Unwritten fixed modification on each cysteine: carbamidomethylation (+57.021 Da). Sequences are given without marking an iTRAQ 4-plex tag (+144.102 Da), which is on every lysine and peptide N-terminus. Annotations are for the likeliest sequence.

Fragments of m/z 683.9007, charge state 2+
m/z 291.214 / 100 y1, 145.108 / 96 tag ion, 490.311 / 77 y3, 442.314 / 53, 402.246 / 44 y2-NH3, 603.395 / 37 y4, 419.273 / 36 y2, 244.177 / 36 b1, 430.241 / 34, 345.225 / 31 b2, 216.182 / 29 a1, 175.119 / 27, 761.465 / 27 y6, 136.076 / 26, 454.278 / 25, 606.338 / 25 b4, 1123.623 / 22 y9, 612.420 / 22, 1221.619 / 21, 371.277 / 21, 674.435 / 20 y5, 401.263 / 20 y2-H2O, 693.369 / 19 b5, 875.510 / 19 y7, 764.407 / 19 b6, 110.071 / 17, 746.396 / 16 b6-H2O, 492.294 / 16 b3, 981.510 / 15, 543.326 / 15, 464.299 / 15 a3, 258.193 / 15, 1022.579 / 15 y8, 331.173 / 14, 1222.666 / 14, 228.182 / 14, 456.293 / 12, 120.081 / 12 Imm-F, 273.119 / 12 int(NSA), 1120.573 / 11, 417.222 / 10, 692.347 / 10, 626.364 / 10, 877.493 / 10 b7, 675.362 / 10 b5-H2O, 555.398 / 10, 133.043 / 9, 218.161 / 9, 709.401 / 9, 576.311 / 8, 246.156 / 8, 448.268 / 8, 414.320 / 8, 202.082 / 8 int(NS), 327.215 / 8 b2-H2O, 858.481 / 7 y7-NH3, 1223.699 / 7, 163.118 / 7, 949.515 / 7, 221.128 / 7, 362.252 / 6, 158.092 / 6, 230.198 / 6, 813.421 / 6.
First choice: VTFNSALAQK
Match probability: 0.99
Modifications: only the fixed ones
Share of listed intensity explained: 61%
Bond coverage: 9 of 9
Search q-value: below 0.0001
Source protein: Integral membrane protein 2B (Itm2b, O89051)
Location: 4-13
Precursor neutral mass: 1365.787 Da
Residues whose order the peaks leave open: none

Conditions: Material from Mus musculus was analysed. Conditions of this sample: material: sperm; itraq mix: Cmtm4 knockout and wild type. Peptides were produced with trypsin as the protease. Instrument = Q Exactive.